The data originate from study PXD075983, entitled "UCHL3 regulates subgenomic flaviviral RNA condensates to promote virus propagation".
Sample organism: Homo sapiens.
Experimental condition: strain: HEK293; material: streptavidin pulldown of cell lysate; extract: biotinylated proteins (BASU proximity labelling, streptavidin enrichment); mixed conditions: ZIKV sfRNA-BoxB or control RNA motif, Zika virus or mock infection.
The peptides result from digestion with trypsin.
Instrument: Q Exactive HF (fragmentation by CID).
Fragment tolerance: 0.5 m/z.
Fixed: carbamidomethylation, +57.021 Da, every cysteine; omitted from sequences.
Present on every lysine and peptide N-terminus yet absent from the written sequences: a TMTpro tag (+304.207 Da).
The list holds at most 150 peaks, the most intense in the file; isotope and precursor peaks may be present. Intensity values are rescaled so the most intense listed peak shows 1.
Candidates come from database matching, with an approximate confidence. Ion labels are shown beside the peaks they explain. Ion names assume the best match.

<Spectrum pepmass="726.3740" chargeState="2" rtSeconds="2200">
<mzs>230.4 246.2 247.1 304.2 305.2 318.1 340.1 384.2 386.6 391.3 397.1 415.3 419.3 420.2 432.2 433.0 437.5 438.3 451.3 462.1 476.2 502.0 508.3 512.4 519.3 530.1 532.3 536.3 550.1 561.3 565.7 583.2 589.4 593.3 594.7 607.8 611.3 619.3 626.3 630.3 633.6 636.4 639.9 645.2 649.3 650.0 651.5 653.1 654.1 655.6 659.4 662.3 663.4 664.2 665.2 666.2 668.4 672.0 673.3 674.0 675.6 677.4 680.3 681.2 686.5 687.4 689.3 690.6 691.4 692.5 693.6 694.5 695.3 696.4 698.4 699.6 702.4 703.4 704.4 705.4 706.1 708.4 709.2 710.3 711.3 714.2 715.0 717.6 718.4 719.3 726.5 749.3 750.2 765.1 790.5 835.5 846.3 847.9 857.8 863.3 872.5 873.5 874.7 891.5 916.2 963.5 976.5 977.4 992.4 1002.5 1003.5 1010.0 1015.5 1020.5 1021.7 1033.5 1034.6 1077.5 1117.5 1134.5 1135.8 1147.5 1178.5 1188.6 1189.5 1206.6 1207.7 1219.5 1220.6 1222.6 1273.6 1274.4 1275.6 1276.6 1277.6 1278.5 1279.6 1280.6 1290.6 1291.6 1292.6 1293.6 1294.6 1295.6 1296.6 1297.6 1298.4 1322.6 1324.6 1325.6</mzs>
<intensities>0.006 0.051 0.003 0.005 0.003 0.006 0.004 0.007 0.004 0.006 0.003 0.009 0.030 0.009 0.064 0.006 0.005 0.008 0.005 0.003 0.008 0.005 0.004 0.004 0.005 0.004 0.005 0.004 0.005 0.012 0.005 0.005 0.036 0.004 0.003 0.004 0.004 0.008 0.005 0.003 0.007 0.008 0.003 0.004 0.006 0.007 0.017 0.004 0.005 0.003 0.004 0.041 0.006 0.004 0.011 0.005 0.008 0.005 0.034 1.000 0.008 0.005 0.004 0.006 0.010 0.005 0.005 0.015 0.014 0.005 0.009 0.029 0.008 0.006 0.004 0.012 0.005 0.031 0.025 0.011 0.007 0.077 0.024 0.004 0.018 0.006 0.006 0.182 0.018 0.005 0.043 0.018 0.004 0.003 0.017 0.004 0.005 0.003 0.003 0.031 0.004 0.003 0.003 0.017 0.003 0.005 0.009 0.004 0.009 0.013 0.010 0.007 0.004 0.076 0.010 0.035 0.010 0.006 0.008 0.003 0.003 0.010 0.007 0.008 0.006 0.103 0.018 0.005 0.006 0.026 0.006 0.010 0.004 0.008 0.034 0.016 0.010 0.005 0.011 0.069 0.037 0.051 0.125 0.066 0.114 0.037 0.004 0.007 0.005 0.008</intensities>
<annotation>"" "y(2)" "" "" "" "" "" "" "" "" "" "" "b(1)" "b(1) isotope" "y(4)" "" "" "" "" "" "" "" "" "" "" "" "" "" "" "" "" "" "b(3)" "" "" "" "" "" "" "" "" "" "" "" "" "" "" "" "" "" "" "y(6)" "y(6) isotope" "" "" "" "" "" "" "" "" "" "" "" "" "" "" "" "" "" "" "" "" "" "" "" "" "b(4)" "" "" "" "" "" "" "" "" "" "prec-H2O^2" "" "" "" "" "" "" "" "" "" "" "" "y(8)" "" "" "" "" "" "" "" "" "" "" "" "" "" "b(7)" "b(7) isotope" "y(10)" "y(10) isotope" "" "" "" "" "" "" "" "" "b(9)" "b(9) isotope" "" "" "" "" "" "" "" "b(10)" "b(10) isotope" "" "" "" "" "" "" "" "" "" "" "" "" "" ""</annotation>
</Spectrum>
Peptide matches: {"NGLNSTEGEAR": "firm, 99%"}
Elemental formula: C52[13C]7H99N17[15N]2O23
Precursor error: -0.2 ppm
Bonds covered: 7 of 10
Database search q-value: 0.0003
Source protein: BTB/POZ domain-containing protein KCTD3 (KCTD3, Q9Y597)
Organism: Homo sapiens
Observed mass: 1450.733 Da